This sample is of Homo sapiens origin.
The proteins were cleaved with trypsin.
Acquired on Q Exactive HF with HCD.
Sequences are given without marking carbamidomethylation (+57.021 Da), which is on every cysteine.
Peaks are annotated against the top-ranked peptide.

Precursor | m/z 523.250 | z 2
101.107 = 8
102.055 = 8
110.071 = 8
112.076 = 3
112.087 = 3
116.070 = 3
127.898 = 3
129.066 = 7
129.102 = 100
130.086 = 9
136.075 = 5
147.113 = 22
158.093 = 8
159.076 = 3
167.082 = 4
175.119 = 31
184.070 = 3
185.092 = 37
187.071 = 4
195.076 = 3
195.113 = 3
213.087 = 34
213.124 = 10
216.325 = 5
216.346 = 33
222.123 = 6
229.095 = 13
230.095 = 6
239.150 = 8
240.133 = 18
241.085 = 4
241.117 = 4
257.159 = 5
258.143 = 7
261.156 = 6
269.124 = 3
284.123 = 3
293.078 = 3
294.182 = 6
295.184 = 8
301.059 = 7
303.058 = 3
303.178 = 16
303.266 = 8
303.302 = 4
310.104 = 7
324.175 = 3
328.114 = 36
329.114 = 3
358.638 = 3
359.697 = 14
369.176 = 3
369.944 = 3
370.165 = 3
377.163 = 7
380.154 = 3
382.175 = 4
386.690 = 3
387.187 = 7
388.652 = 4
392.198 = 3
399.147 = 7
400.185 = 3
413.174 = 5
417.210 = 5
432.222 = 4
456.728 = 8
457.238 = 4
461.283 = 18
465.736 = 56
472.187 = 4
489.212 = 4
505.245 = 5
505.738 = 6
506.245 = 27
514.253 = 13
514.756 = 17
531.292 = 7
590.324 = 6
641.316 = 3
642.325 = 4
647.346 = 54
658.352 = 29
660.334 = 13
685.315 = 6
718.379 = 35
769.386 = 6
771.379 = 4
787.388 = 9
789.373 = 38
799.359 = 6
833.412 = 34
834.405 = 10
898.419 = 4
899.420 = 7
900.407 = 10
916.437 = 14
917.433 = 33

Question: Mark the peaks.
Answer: 175.119 [y1 +R], 461.283 [y4 +GTK], 590.324 [y5 +E], 647.346 [y6 +G], 324.175 [y6++], 718.379 [y7 +A], 359.697 [y7++], 833.412 [y8 +D], 417.210 [y8++], 465.736 [y9++ +P], 213.087 [b2 +DP], 328.114 [b3 +D], 399.147 [b4 +A], 158.093 [y1-NH3], 456.728 [y9-H2O++], 195.076 [b2-H2O], 310.104 [b3-H2O], 185.092 [a2], 284.123 [internal PDA], 101.107 [imm K], 102.055 [imm E], 112.087 [imm R-NH3]

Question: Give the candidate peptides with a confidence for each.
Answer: DPDAGEGTKR
P(correct): 99%

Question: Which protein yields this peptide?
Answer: DmX-like protein 2 (DMXL2, Q8TDJ6), residues 1384 to 1393.